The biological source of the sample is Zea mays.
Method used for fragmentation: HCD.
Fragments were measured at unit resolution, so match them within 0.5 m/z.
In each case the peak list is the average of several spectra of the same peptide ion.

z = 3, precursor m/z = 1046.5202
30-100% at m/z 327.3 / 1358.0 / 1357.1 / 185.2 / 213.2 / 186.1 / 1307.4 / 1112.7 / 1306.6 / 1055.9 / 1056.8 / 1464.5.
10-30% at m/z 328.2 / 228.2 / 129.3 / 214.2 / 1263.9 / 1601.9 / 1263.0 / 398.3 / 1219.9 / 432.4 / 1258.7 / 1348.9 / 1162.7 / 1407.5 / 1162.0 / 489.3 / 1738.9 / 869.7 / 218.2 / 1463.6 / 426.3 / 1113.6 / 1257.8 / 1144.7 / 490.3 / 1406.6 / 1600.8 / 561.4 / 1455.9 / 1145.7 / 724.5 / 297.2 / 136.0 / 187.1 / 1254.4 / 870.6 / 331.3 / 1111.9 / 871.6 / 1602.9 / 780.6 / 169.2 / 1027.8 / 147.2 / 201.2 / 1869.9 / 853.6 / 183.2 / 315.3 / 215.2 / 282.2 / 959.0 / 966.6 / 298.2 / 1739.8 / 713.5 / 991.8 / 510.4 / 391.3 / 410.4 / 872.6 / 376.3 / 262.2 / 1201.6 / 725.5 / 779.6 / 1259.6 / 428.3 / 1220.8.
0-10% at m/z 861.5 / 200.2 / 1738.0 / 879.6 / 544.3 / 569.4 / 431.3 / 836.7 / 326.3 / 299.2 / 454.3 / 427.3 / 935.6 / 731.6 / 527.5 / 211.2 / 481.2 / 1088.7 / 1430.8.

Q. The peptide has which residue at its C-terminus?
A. Residue: lysine (K).

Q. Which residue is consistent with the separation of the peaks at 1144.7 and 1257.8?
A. Gap: 113.1 | Match: leucine or isoleucine (L/I) | Residue mass: 113.1

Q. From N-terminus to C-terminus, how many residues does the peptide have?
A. The peptide has 30 residues.

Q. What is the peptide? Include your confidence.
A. VLNVTSSDVIGALMHGNGDLGSEFYETLAK (99%)

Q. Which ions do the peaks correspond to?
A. 147.2 -> y1 +K | 218.2 -> y2 +A | 331.3 -> y3 +L | 432.4 -> y4 +T | 561.4 -> y5 +E | 724.5 -> y6 +Y | 1144.7 -> y10 | 1257.8 -> y11 +L | 1600.8 -> y15 | 1738.0 -> y16 +H | 869.7 -> y16(2+) | 991.8 -> y18(2+) +LM | 1055.9 -> y20(2+) +GA | 1162.0 -> y22(2+) +VI | 1263.0 -> y24(2+) +SD | 1306.6 -> y25(2+) +S | 1357.1 -> y26(2+) +T | 1406.6 -> y27(2+) +V | 1463.6 -> y28(2+) +N | 213.2 -> b2 +VL | 327.3 -> b3 +N | 426.3 -> b4 +V | 527.5 -> b5 +T | 200.2 -> y2-H2O | 201.2 -> y2-NH3 | 853.6 -> y7-H2O | 510.4 -> b5-NH3 | 185.2 -> a2 | 544.3 -> y5-NH3 or y9(2+) | 136.0 -> Y immonium | 1145.7 -> y10 M+1

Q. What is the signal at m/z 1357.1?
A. The peak at m/z 1357.1 is y26(2+): the last 26 residues (TSSDVIGALMHGNGDLGSEFYETLAK), charge 2+.

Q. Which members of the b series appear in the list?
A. b2, b3, b4 and b5.